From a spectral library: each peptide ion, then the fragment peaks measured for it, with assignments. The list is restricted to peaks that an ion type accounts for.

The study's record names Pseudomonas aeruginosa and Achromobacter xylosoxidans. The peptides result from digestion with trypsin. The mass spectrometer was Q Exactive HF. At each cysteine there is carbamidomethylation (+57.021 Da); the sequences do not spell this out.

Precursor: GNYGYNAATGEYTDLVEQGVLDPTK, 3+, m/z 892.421
186.088 8 internal-NA
199.107 7 internal-PT
248.160 15 y2
335.137 9 b3
345.214 100 y3
375.129 9 b4-NH3
460.240 48 y4
555.226 8 b5
573.326 37 y5
652.234 11 b6-NH3
672.399 13 y6
723.277 14 b7-NH3
729.419 56 y7
794.305 10 b8-NH3
839.472 8 y8-H2O
840.443 9 y8-NH3
857.468 23 y8
968.500 10 y18 2+
986.518 54 y9
1085.584 26 y10
1313.696 9 y12
1477.576 12 b14
P(correct): 99%